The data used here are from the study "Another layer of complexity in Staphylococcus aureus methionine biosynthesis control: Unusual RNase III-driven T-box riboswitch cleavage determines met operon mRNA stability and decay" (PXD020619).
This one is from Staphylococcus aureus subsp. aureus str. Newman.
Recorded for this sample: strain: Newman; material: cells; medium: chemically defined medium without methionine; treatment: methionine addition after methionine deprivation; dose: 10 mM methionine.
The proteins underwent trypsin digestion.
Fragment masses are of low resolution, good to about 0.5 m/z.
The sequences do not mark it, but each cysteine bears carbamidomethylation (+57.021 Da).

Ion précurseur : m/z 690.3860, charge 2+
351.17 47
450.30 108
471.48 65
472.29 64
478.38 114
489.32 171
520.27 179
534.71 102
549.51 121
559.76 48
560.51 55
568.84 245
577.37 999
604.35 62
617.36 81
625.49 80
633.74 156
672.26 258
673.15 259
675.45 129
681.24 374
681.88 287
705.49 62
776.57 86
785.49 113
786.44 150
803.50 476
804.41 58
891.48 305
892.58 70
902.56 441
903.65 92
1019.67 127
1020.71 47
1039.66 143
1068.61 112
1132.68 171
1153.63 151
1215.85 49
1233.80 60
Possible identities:
* IINHVQADQITK: secure, 99%
Theoretical neutral mass: 1378.7569 Da
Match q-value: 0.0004
Protein's organism: Staphylococcus aureus
Precursor neutral mass: 1378.757 Da
Fragment ions: 577.37 b5 | 803.50 y7 | 902.56 y8 | 681.24 p-H2O^2 | 891.48 b8 | 520.27 y9^2 | 1132.68 b10 | 489.32 y4 | 1153.63 y10 | 786.44 y7-NH3 | 1039.66 y9 | 675.45 y6 | 1019.67 b9 | 549.51 a5 | 478.38 b4 | 785.49 y7-H2O | 450.30 a4 | 903.65 y8 M+1 | 776.57 b7 | 617.36 b11^2 | 892.58 b8 M+1 | 471.48 y4-H2O | 604.35 y5 | 705.49 b6 | 1233.80 b11 | 804.41 y7 M+1 | 560.51 b5-NH3 | 1215.85 b11-H2O | 1020.71 b9 M+1